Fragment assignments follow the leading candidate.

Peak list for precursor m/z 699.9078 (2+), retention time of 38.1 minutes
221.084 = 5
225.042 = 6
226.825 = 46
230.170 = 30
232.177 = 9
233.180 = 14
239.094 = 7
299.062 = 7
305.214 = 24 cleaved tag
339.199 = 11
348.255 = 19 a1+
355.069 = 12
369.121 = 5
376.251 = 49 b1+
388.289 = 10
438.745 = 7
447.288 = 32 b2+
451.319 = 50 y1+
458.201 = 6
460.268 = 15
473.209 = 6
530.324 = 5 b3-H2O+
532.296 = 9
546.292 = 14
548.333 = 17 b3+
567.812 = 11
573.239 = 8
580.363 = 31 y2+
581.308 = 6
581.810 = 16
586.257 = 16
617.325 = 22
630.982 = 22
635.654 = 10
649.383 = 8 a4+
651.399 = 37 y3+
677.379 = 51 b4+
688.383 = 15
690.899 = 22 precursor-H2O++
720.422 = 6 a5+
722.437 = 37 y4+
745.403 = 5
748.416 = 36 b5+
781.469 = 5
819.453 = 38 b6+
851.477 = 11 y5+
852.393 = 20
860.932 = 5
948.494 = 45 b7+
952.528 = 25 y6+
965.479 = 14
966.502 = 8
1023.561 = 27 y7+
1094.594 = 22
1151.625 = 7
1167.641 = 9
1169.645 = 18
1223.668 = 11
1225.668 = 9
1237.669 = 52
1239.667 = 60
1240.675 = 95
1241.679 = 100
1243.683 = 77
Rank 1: (tmtpro)-AATEAAEK(tmtpro) (confident, 99%)
Formula: C48[13C]14H105N11[15N]4O20 | Calculated mass: 1397.8011 Da | Bonds covered: 7 of 7 | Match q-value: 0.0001 | Neutral mass: 1397.801 Da

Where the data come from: The peptides result from digestion with trypsin. Instrument | Orbitrap Fusion Lumos.